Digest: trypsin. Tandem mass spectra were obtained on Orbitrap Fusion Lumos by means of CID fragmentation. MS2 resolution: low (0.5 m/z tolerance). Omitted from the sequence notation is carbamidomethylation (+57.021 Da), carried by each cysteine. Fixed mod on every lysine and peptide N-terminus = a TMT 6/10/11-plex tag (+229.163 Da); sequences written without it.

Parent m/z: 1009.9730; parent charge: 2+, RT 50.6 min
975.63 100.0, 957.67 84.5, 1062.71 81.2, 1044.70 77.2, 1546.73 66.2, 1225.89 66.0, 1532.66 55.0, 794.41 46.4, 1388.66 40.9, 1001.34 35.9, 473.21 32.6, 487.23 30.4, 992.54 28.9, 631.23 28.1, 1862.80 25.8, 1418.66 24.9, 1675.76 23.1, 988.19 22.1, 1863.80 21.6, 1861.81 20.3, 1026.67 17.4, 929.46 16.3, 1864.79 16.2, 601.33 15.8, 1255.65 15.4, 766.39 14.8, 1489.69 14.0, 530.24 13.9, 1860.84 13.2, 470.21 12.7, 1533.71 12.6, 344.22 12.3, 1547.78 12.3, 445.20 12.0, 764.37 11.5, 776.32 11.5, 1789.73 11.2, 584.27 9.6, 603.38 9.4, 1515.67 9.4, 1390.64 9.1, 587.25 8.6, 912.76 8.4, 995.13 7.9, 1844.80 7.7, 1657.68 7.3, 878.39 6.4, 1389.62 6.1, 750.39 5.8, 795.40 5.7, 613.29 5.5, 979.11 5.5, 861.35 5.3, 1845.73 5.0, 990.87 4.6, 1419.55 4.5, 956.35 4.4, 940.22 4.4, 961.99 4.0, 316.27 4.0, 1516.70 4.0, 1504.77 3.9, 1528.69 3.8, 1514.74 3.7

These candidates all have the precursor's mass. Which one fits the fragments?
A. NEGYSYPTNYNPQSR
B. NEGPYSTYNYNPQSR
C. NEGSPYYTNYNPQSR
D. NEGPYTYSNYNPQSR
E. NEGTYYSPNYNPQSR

Option: E; peptide: NEGTYYSPNYNPQSR.

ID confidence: firm
Ions assigned:
* 975.63 = y8
* 957.67 = b6
* 1062.71 = y9
* 1044.70 = b7
* 1546.73 = y13
* 1225.89 = y10
* 1532.66 = b11
* 794.41 = b5
* 1388.66 = y11
* 1001.34 = prec-H2O^2
* 473.21 = b2
* 487.23 = y4
* 631.23 = b4
* 1418.66 = b10
* 1675.76 = y14
* 1026.67 = b7-H2O
* 929.46 = a6
* 601.33 = y5
* 1255.65 = b9
* 766.39 = a5
* 1489.69 = y12
* 530.24 = b3
* 470.21 = y4-NH3
* 1533.71 = b11 13C
* 344.22 = b1
* 1547.78 = y13 13C
* 445.20 = a2
* 764.37 = y6
* 776.32 = b5-H2O
* 584.27 = y5-NH3
* 603.38 = a4
* 1515.67 = b11-NH3
* 1390.64 = a10
* 1844.80 = b14
* 1657.68 = y14-H2O
* 878.39 = y7
* 1389.62 = y11 13C
* 795.40 = b5 13C
* 861.35 = y7-NH3
* 1845.73 = b14 13C
* 1419.55 = b10 13C
* 940.22 = b6-NH3
* 316.27 = a1
* 1516.70 = b11-NH3 13C
* 1504.77 = a11
* 1528.69 = y13-H2O
* 1514.74 = b11-H2O